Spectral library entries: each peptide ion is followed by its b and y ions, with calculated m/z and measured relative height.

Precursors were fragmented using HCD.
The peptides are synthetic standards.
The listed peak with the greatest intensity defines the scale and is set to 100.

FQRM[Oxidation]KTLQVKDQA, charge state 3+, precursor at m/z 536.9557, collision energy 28
333.140	100	y3
354.187	25	b5(2+)
404.710	75	b6(2+)
461.252	75	b7(2+)
525.282	100	b8(2+)
560.304	50	y5
574.816	100	b9(2+)
688.362	50	y6
696.377	50	b11(2+)
707.366	25	b5

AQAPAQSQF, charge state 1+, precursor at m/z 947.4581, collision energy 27
200.103	5	b2
271.140	6	b3
294.145	2	y2
368.193	12	b4
381.177	2	y3
439.230	5	b5
509.235	8	y4
567.289	15	b6
580.273	1	y5
654.321	11	b7
677.325	100	y6
748.362	38	y7
782.379	7	b8

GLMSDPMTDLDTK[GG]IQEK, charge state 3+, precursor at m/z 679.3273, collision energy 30
147.113	13	y1
171.113	26	b2
276.155	8	y2
302.153	9	b3
404.214	14	y3
430.745	3	y6(2+)
517.298	13	y4
652.838	7	y10(2+)
718.359	6	y11(2+)
759.436	8	y5
766.885	100	y12(2+)
824.398	17	y13(2+)
860.484	20	y6
867.914	13	y14(2+)
933.435	12	y15(2+)
975.511	27	y7
1088.595	15	y8
1203.622	18	y9
1304.669	24	y10
1435.710	4	y11
1532.762	3	y12

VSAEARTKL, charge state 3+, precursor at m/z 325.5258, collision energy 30
132.102	14	y1
187.108	6	b2
260.197	5	y2
294.695	6	y5(2+)
359.216	11	y6(2+)
361.245	3	y3
394.735	22	y7(2+)
438.251	15	y8(2+)
517.346	8	y4
588.383	60	y5
717.425	100	y6
788.462	15	y7

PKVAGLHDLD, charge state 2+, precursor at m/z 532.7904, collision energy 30
134.045	2	y1
226.155	73	b2
247.129	10	y2
325.223	41	b3
352.216	8	b7(2+)
396.261	10	b4
409.730	100	b8(2+)
453.282	2	b5
466.272	48	b9(2+)
484.264	32	y9(2+)
499.215	39	y4
566.366	11	b6
612.299	6	y5
669.320	22	y6
703.425	10	b7
740.357	40	y7
818.452	15	b8
839.426	85	y8
967.521	20	y9